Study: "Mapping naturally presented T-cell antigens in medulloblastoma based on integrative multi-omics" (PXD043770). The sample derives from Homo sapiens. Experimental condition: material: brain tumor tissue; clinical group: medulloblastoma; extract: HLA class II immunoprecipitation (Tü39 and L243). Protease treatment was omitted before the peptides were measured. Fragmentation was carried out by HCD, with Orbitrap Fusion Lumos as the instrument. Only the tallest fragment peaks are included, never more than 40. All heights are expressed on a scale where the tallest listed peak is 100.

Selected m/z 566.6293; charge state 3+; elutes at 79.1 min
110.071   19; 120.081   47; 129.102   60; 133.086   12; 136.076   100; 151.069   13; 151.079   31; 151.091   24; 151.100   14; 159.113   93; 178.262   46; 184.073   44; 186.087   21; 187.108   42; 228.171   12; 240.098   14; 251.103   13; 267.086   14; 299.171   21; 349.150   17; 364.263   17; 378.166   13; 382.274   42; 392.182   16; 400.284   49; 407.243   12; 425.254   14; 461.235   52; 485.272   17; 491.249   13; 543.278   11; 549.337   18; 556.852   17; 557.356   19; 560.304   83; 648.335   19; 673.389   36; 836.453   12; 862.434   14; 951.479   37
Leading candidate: SVIGQYVDYLVKEQG [secure, 99%]
Formula: C77H120N18O25 | Calculated mass: 1696.8672 Da | Species: Homo sapiens | Measured neutral mass: 1696.866 Da | Order taken from the database: S1-V2, I3-Q5, K12-G15
Ion assignments:
- Imm-Y, 136.076
- a2, 159.113
- y2-H2O, 186.087
- b2, 187.108
- internal VK, 228.171
- internal IGQ, 299.171
- internal GQY, 349.150
- internal YVD, 378.166
- internal DYL, 392.182
- y4, 461.235
- b5, 485.272
- internal VDYL, 491.249
- y5-NH3, 543.278
- y5, 560.304
- b6, 648.335
- y6, 673.389
- y7, 836.453
- b8, 862.434
- y8, 951.479